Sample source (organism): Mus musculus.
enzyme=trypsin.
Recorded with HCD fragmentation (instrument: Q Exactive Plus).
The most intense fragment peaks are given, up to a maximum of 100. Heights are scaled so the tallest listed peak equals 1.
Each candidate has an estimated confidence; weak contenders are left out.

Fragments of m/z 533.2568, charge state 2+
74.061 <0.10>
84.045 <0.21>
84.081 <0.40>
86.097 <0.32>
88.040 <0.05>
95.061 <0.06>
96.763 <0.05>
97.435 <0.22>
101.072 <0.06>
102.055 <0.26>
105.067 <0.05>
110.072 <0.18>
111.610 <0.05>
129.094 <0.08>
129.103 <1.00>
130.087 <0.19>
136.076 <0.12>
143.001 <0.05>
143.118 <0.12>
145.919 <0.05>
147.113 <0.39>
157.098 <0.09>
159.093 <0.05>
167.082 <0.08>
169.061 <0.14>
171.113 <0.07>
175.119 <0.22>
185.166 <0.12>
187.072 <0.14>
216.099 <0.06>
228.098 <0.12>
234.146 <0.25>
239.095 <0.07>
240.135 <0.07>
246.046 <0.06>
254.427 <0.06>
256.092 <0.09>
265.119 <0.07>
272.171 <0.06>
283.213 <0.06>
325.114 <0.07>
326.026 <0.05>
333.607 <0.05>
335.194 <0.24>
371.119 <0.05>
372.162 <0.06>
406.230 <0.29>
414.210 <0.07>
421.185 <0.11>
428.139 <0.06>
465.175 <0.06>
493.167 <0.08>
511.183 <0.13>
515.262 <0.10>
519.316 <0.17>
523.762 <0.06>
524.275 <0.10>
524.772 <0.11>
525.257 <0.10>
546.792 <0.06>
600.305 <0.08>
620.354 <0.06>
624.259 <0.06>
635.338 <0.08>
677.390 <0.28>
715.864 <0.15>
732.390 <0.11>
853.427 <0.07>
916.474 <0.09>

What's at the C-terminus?
Residue: lysine (K).

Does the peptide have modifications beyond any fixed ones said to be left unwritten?
The answer is no.

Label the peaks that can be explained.
147.113 y1, 234.146 y2, 335.194 y3, 406.230 y4, 519.316 y5, 677.390 y7, 187.072 b2, 129.103 y1-H2O, 130.087 y1-NH3, 169.061 b2-H2O, 256.092 b3-H2O, 371.119 b4-H2O, 428.139 b5-H2O, 102.055 a1, 74.061 imm T, 84.045 imm E-H2O, 84.081 imm K-NH3, 86.097 imm L/I, 88.040 imm D

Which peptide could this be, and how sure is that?
EGSDGTLATSK
Probability: 99%

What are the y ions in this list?
y1, y2, y3, y4, y5 and y7.

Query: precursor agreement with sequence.
Theory gives m/z 533.2566; the error is then +0.4 ppm.

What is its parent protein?
Signal recognition particle receptor subunit alpha (Srpra, Q9DBG7), residues 175 to 185.